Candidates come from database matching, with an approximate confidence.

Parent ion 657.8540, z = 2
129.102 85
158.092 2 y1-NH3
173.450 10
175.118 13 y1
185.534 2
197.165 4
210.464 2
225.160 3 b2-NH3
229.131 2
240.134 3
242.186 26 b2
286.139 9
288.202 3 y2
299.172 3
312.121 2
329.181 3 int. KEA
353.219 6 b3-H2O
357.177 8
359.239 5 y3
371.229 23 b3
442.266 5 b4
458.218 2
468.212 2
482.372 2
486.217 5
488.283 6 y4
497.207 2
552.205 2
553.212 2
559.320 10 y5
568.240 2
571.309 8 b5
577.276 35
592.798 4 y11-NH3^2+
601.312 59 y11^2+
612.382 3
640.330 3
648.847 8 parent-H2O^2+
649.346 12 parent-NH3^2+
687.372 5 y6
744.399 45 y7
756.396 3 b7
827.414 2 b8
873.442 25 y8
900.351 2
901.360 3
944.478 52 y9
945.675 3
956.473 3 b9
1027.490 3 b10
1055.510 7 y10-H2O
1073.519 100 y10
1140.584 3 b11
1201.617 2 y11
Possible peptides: {"IKEAEGQAEAIR": 0.99}
Mods: none | Formula: C55H95N17O20 | Calculated monoisotopic mass: 1313.6939 Da | Error: -0.4 ppm | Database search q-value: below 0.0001 | Precursor neutral mass: 1313.693 Da | Order taken from the database: none

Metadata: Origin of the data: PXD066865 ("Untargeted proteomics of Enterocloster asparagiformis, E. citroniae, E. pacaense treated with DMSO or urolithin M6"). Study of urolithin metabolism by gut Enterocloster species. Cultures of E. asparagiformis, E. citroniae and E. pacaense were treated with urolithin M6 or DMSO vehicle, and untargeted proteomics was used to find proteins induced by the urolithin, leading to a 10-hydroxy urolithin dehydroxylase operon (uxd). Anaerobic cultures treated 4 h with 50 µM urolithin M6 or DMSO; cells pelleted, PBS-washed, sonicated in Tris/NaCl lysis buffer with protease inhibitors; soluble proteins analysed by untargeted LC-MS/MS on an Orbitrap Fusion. Recorded for this sample: material: cell lysate; treatment: vehicle (DMSO); time: 4 h. For digestion, trypsin was used. Mass spectrometer: Orbitrap Fusion.